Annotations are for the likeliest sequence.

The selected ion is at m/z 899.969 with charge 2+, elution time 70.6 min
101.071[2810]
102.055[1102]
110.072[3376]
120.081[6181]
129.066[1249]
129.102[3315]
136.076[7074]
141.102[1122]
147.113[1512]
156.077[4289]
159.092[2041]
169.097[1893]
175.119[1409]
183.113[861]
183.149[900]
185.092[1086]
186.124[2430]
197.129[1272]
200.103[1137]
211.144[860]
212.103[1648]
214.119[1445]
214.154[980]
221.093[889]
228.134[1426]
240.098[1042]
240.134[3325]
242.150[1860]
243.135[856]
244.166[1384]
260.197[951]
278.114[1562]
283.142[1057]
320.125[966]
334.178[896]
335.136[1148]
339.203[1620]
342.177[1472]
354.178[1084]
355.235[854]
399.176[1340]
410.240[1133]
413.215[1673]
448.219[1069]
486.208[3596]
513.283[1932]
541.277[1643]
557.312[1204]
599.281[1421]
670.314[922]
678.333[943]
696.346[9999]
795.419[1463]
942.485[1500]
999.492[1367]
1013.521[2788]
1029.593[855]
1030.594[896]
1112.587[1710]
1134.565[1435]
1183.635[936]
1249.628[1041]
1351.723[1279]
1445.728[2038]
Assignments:
imm(H)	110.072
imm(F)	120.081
imm(Y)	136.076
internal PA-CO	141.102
y_1	156.077
imm(W)	159.092
internal PA	169.097
internal PI-CO	183.149
internal VP	197.129
internal PI	211.144
internal NP	212.103
internal GY	221.093
internal PAA	240.134
internal AAV	242.150
internal YN	278.114
internal NPA	283.142
b_3	334.178
internal GYN	335.136
internal PAAV	339.203
internal NPAA	354.178
y_3	399.176
internal PAAVA	410.240
b_4	448.219
y_4	486.208
internal PISGW	541.277
internal PAAVAF	557.312
b_6-NH3	599.281
b_7-NH3	670.314
y_6-H2O	678.333
y_6	696.346
y_7	795.419
y_8	942.485
y_9	1013.521
y_10	1112.587
y_11	1183.635
y_13	1351.723
Leading candidate: IGYNPAAVAFVPISGWH
Reliability: 99%
Modifications: none | Calculated mass: 1797.9202 Da | Bond coverage: 11 of 16 | Measured neutral mass: 1797.923 Da | Order not fixed by the main ion series: I1-Y3, P5-A6, P12-I13, G15-W16

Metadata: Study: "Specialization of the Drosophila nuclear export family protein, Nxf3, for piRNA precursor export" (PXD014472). Organism(s): Drosophila melanogaster. The study asks how piRNA precursors from dual-strand clusters in Drosophila ovaries are exported from the nucleus, and identifies Bootlegger and Nxf3 as required factors. Nxf3 was immunoprecipitated from wild-type ovaries and its co-purifying proteins were identified by mass spectrometry. Conditions of this sample: strain: w1118; material: ovary; genotype: wild type (control); time: 3-5 days old; treatment: Nxf3 immunoprecipitation; extract: anti-Nxf3 immunoprecipitate, on-bead trypsin digest. Cleaved with trypsin. Fragmentation: HCD; instrument: Q Exactive HF.